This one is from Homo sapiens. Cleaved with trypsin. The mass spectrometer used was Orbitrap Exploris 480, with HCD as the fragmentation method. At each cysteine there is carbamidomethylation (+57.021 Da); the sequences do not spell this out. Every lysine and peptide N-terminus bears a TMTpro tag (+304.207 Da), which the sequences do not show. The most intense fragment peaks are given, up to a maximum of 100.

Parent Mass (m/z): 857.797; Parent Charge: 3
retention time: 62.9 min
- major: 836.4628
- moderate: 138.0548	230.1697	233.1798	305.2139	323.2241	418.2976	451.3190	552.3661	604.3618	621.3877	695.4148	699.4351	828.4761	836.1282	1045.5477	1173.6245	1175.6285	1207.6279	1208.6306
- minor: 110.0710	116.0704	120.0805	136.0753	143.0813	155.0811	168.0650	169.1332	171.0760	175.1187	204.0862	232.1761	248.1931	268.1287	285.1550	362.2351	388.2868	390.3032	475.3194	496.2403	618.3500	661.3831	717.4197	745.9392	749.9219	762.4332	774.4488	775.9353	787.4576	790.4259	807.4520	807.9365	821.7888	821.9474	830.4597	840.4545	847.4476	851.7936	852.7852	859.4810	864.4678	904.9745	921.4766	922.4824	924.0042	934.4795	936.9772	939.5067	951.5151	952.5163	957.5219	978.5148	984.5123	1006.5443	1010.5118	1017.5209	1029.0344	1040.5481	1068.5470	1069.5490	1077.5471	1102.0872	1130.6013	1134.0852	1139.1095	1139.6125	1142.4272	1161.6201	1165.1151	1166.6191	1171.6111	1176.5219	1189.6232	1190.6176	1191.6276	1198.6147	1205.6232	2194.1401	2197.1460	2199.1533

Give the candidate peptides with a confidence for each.
LGEGEGSM[Oxidation]TKEEFTK
ID confidence: firm, 99%
Alternatives: none

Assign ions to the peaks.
{"immonium F": 120.0805, "whole tag": 305.2139, "a1": 390.3032, "b1": 418.2976, "y1": 451.3190, "b2": 475.3194, "y2": 552.3661, "b3": 604.3618, "b4": 661.3831, "y6++": 695.4148, "y3": 699.4351, "y7++": 745.9392, "a5": 762.4332, "b5": 790.4259, "b10++": 807.9365, "y4": 828.4761, "precursor-CH4SO+++": 836.4628, "b6": 847.4476, "precursor-H2O+++": 851.7936, "b7": 934.4795, "b12++": 936.9772, "y5-H2O": 939.5067, "y12-CH4SO++": 952.5163, "y5": 957.5219, "y12++": 984.5123, "b13++": 1010.5118, "b8-CH4SO": 1017.5209, "y14-CH4SO++": 1045.5477, "y14-H2O++": 1068.5470, "y14++": 1077.5471}